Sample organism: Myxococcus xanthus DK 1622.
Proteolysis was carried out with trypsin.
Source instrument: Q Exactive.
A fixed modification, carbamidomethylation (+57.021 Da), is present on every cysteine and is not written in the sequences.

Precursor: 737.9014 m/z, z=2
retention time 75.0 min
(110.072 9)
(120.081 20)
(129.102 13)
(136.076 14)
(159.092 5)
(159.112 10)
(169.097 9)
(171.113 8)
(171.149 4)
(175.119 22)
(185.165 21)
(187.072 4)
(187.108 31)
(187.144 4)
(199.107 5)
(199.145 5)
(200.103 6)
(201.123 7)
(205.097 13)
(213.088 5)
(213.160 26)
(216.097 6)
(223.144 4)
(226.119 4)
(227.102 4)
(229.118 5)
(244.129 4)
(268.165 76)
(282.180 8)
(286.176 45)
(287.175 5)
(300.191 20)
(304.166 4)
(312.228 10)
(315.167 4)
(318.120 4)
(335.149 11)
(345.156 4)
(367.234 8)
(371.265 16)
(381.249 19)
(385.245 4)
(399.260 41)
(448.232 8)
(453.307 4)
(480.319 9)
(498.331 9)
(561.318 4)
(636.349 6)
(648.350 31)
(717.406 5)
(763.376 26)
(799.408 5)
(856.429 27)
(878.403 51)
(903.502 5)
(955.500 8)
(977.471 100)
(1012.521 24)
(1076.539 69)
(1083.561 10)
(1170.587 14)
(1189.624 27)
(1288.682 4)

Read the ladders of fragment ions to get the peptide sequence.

The uncharged mass of the precursor at m/z 737.9014 (2+) is 1473.788 Da.

In the y series, reading runs from the C-terminus and begins at water plus a proton (19.018):
y1 175.119: +156.101 = R
y2 335.149: +160.030 = C(+57.02)
y3 448.232: +113.083 = L/I
y4 561.318: +113.086 = L/I
y5 648.350: +87.032 = S
y6 763.376: +115.026 = D
y7 878.403: +115.027 = D
y8 977.471: +99.068 = V
y9 1076.539: +99.068 = V
y10 1189.624: +113.085 = L/I
y11 1288.682: +99.058 = V
Interval from the last y ion to the full peptide (MH+): 186.11 = a gap that fits S + V (order open)

With a proton (1.007) as the starting point, the b ladder from the N-terminus reads:
b2 187.108: +186.101 = a gap that fits S + V (order open)
b3 286.176: +99.068 = V
b4 399.260: +113.084 = L/I
b5 498.331: +99.071 = V

Putting the steps together: [186.101]VLVVDDSLLCR. This is not a full sequence. L is written for L/I.

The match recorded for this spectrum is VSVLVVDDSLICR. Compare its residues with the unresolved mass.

VS accounts for the 186.101 gap (calc. 186.100).
The peptide's calculated mass is 1473.786 Da.

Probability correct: 99%
Ion assignments: [(175.119, "y1"), (335.149, "y2"), (448.232, "y3"), (561.318, "y4"), (648.350, "y5"), (763.376, "y6"), (878.403, "y7"), (977.471, "y8"), (1076.539, "y9"), (1189.624, "y10"), (1288.682, "y11"), (187.108, "b2"), (286.176, "b3"), (399.260, "b4"), (498.331, "b5"), (318.120, "y2-17"), (169.097, "b2-18"), (268.165, "b3-18"), (381.249, "b4-18"), (480.319, "b5-18"), (159.112, "a2"), (371.265, "a4"), (171.149, "int. VV-28"), (185.165, "int. VL-28"), (199.145, "int. VV"), (201.123, "int. SL"), (213.160, "int. VL"), (282.180, "int. SVL-18"), (300.191, "int. SVL"), (312.228, "int. VLV")]
Likely also present: FGVSAGVGYSFGAVR/2 at m/z 737.38, with b2 205.097, b3 304.166, y6 636.349, y7 799.408, y8 856.429, y9 955.500, y10 1012.521, y11 1083.561, y12 1170.587